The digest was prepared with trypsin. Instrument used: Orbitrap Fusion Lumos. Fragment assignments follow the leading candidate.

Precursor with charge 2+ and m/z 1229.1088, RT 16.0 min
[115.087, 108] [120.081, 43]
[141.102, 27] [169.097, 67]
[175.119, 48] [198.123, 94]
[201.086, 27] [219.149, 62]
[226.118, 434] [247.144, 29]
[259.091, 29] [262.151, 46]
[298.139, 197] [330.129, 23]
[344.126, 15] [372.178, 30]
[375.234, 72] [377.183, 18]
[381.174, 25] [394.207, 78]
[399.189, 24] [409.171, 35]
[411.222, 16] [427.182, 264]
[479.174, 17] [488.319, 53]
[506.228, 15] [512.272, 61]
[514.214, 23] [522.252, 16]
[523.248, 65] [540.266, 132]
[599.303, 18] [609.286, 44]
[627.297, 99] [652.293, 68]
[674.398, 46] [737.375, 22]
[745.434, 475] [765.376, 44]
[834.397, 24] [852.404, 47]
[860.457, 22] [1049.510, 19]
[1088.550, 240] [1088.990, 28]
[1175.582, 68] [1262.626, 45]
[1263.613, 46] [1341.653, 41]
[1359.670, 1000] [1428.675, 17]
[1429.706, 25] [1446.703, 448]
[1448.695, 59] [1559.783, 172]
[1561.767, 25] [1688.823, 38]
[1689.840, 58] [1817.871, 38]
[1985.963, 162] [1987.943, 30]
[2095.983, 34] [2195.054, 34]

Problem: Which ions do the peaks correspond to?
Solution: y1+ = 175.12 | y2+ = 262.15 | y3+ = 375.23 | y4+ = 488.32 | y5+ = 674.40 | y6+ = 745.43 | y7+ = 860.46 | y9+ = 1088.55 | y10+ = 1175.58 | y11+ = 1262.63 | y12+ = 1359.67 | y13+ = 1446.70 | y14+ = 1559.78 | y15+ = 1688.82 | y16+ = 1817.87 | y18+ = 1985.96 | b2+ = 247.14 | y12-H2O+ = 1341.65 | y13-H2O+ = 1428.68 | b14-H2O+ = 1448.70 | a2+ = 219.15 | PA-CO internal = 141.10 | PA internal = 169.10 | PQ-CO internal = 198.12 | AE internal = 201.09 | PQ internal = 226.12 | EE internal = 259.09 | PAE internal = 298.14 | AEE internal = 330.13 | PMD internal = 344.13 | EEL internal = 372.18 | PQPA internal = 394.21 | PAEE internal = 427.18 | PQPAE internal = 523.25 | PAEEL internal = 540.27 | PAEELS internal = 627.30 | PQPAEE internal = 652.29 | imm F = 120.08 | y15+ isotope = 1689.84

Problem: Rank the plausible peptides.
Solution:
- FVPQPAEELSPSSPMDAWILSR	99%

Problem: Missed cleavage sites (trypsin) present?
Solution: Missed sites: 0.

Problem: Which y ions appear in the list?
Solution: y1, y2, y3, y4, y5, y6, y7, y9, y10, y11, y12, y13, y14, y15, y16 and y18.